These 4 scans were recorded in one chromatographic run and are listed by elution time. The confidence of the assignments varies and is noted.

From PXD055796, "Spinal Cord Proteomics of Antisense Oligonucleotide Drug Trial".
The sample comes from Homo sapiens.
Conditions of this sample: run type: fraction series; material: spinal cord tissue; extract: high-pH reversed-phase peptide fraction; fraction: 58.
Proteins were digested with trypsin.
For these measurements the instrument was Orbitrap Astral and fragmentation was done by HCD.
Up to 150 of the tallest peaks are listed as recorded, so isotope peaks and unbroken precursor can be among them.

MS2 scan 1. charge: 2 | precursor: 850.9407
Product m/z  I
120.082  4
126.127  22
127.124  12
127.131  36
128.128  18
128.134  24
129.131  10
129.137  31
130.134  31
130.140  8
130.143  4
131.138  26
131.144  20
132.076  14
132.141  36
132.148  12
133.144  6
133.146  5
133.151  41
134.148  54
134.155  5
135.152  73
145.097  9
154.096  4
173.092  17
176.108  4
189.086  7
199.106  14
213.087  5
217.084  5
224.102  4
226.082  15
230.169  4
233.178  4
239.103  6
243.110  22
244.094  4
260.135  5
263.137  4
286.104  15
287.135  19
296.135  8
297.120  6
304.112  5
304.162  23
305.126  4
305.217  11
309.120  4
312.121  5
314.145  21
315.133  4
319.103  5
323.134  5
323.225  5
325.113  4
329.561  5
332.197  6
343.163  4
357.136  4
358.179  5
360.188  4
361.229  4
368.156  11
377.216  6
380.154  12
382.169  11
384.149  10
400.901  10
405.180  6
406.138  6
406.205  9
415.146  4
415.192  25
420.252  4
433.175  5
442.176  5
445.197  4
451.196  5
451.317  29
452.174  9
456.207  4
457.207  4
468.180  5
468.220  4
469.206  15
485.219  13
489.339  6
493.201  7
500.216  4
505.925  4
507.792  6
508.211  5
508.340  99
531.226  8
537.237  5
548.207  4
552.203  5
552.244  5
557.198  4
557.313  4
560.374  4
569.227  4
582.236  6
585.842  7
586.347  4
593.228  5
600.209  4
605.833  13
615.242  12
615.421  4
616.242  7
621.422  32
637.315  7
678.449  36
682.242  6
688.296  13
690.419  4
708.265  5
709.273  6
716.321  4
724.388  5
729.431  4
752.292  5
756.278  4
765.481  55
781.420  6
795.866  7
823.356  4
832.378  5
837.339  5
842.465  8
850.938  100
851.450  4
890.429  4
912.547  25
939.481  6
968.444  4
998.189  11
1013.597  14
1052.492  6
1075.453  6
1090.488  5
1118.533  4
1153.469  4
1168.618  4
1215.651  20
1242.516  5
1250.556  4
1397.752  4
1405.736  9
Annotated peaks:
  120.082 Imm-F
  126.127 tag reporter
  127.124 tag reporter
  127.131 tag reporter
  128.128 tag reporter
  128.134 tag reporter
  129.131 tag reporter
  129.137 tag reporter
  130.134 tag reporter
  130.140 tag reporter
  130.143 tag reporter
  131.138 tag reporter
  131.144 tag reporter
  132.141 tag reporter
  132.148 tag reporter
  133.144 tag reporter
  133.146 tag reporter
  133.151 tag reporter
  134.148 tag reporter
  134.155 tag reporter
  135.152 tag reporter
  145.097 a2
  173.092 b2
  189.086 internal DT-CO
  217.084 internal DT
  243.110 internal NQ
  286.104 internal SDT-H2O
  287.135 b3
  304.112 internal SDT
  305.217 cleaved tag
  314.145 internal ANQ
  415.192 b4
  451.317 y1
  468.220 b5-H2O
  469.206 b5-NH3
  508.340 y2
  621.422 y3
  678.449 y4
  688.296 b7
  765.481 y5
  850.938 parent^2
  912.547 y6
  1013.597 y7
  1215.651 y9
  1250.556 b13
Plausible peptides:
  TANQASDTFSGIGK[+304.2071] (0.99)
PTMs: a TMTpro tag on K14
Chemical formula: C66[13C]7H118N18[15N]2O26
Precursor mass error: -2.0 ppm
Intensity explained: 63%
Bonds covered: 11 of 13
Protein's organism: Homo sapiens

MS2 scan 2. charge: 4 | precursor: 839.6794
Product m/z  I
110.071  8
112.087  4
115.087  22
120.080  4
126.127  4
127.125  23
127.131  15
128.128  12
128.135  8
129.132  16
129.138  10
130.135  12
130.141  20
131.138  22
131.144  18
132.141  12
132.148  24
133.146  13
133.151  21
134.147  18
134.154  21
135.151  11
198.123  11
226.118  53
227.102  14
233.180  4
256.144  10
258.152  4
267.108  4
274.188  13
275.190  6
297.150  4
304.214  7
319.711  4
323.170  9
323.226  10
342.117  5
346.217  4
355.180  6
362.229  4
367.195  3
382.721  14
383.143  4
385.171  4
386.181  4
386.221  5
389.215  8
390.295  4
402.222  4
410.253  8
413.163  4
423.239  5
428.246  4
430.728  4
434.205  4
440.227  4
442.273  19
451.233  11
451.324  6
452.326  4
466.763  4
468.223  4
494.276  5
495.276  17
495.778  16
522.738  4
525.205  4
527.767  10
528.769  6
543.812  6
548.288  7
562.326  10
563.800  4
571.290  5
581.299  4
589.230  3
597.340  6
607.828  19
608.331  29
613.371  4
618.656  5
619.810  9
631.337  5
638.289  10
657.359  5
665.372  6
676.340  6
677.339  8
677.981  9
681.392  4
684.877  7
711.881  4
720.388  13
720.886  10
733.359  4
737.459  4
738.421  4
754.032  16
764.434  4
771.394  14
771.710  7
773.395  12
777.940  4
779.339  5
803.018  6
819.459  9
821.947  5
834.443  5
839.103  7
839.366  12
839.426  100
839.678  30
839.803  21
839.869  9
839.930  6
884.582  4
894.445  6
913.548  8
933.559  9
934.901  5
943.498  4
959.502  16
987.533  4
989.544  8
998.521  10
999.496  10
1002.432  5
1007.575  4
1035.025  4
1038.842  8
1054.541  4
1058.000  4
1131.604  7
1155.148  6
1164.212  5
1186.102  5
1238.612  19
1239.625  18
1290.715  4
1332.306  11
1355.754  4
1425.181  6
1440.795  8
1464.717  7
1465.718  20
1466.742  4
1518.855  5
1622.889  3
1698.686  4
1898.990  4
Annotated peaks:
  110.071 Imm-H
  112.087 Imm-R-NH3
  126.127 tag reporter
  127.125 tag reporter
  127.131 tag reporter
  128.128 tag reporter
  128.135 tag reporter
  129.132 tag reporter
  129.138 tag reporter
  130.135 tag reporter
  130.141 tag reporter
  131.138 tag reporter
  131.144 tag reporter
  132.141 tag reporter
  132.148 tag reporter
  133.146 tag reporter
  133.151 tag reporter
  134.147 tag reporter
  134.154 tag reporter
  135.151 tag reporter
  274.188 y2
  323.170 internal PPQ
  382.721 b4^2
  389.215 y3
  442.273 b1
  468.223 internal PSPW
  495.276 b6^2
  495.778 b6^2+i
  527.767 y9^2
  543.812 b7^2
  571.290 y10^2
  607.828 b8^2
  608.331 b8^2+i
  619.810 y11^2
  676.340 internal PQPQPQ
  677.339 internal PQPQPQ+i
  711.881 b10-NH3^2
  720.388 b10^2
  720.886 b10^2+i
  764.434 b4
  771.394 y7
  989.544 b6
  1054.541 y9
  1238.612 y11
  1239.625 y11+i
  1464.717 y13
  1465.718 y13+i
Plausible peptides:
  [+304.2071]-HPPQPQPQPQPQPQPEPSPWGPLDDVR via the M+2 peak (0.99)
PTMs: a TMTpro tag on the N-terminus
Chemical formula: C145[13C]7H226N40[15N]2O44
Intensity explained: 43%
Bonds covered: 13 of 26
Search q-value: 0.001
Protein's organism: Homo sapiens

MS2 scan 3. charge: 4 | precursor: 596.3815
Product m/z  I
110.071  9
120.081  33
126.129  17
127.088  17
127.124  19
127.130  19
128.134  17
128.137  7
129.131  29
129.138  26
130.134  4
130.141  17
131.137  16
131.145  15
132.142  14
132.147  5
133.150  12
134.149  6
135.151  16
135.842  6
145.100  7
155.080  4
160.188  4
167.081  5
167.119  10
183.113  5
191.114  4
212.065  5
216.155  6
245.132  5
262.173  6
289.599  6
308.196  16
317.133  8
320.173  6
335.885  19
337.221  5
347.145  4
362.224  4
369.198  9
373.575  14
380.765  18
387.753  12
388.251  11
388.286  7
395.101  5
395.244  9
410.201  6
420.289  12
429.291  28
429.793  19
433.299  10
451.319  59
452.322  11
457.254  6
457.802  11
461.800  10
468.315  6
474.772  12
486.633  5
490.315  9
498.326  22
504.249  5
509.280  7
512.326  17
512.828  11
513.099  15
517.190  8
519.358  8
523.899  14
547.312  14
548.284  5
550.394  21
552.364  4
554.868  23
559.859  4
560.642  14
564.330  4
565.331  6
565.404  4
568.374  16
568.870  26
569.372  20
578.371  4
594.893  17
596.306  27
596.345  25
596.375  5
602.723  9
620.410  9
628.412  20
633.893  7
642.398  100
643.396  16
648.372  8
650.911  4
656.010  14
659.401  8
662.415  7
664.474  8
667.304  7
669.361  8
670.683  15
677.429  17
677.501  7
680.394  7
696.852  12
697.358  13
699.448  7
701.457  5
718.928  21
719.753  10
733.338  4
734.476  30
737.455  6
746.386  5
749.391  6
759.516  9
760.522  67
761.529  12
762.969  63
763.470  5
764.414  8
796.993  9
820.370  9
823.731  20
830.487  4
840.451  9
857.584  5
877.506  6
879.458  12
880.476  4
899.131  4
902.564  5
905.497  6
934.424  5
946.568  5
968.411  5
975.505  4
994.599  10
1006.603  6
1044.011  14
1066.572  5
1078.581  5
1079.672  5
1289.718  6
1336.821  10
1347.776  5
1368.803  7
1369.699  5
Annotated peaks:
  120.081 Imm-F
  126.129 tag reporter
  127.124 tag reporter
  127.130 tag reporter
  128.134 tag reporter
  128.137 tag reporter
  129.131 tag reporter
  129.138 tag reporter
  130.134 tag reporter
  130.141 tag reporter
  131.137 tag reporter
  131.145 tag reporter
  132.142 tag reporter
  132.147 tag reporter
  133.150 tag reporter
  134.149 tag reporter
  135.151 tag reporter
  308.196 internal PPL
  380.765 y4^2
  429.291 y5^2
  429.793 y5^2+i
  433.299 b2^2
  451.319 y1
  452.322 y1+i
  457.802 y6^2
  461.800 b3^2
  512.326 b4^2
  512.828 b4^2+i
  550.394 y2
  559.859 b5-H2O^2
  568.870 b5^2
  569.372 b5^2+i
  633.893 b6-NH3^2
  642.398 b6^2
  760.522 y4
  761.529 y4+i
  762.969 b9^2
  763.470 b9^2+i
  857.584 y5
  1006.603 b4-NH3
Plausible peptides:
  [+304.2071]-K[+304.2071]QGTIFLAGPPLVK[+304.2071] via the M+1 peak (0.99)
PTMs: a TMTpro tag on the N-terminus, a TMTpro tag on K1 and a TMTpro tag on K14
Chemical formula: C94[13C]21H192N20[15N]6O26
Intensity explained: 45%
Bonds covered: 10 of 13
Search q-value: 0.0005
Protein's organism: Homo sapiens

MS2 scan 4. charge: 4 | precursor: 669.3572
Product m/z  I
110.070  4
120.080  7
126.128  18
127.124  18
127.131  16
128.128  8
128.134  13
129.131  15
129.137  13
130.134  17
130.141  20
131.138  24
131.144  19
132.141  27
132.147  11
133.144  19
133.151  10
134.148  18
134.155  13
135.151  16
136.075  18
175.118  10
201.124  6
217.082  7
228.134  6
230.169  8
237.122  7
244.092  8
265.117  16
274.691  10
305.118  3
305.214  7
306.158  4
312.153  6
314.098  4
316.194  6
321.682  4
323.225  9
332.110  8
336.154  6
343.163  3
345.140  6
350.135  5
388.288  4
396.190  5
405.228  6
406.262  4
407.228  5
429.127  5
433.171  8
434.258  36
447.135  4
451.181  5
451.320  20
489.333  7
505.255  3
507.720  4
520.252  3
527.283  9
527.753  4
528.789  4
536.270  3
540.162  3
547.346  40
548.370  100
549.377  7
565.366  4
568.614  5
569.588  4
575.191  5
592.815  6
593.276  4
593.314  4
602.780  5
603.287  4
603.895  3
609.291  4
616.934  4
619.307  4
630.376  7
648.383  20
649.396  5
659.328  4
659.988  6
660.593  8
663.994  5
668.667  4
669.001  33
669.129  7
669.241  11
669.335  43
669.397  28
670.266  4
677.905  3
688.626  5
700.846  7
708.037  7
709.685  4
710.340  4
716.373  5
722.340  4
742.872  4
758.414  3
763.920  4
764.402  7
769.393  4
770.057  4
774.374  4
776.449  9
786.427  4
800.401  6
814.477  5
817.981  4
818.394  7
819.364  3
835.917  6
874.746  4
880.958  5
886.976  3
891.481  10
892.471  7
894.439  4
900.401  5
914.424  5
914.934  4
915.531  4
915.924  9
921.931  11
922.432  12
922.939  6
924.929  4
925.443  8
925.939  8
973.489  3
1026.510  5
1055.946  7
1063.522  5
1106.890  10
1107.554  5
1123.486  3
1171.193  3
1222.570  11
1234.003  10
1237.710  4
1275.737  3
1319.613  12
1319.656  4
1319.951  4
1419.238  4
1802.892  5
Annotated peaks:
  126.128 tag reporter
  127.124 tag reporter
  127.131 tag reporter
  128.128 tag reporter
  128.134 tag reporter
  129.131 tag reporter
  129.137 tag reporter
  130.134 tag reporter
  130.141 tag reporter
  131.138 tag reporter
  131.144 tag reporter
  132.141 tag reporter
  132.147 tag reporter
  133.144 tag reporter
  133.151 tag reporter
  134.148 tag reporter
  134.155 tag reporter
  135.151 tag reporter
  136.075 Imm-Y
  274.691 y2^2
  305.214 cleaved tag
  314.098 internal DTN[+0.9840]-H2O
  332.110 internal DTN[+0.9840]
  336.154 internal TYA
  343.163 internal DLN
  345.140 internal TQD
  350.135 internal YAD
  406.262 a1
  434.258 b1
  447.135 internal DTN[+0.9840]D
  451.181 internal TYAD
  451.320 y1
  547.346 b2
  548.370 y2
  549.377 y2+i
  630.376 b3-H2O
  648.383 b3
  776.449 b4
  891.481 b5
  1107.554 b7
  1222.570 b8
  1237.710 y8
Plausible peptides:
  [+304.2071]-EITQDTN[+0.9840]DITYADLNLPK[+304.2071] via the M+1 peak (0.65)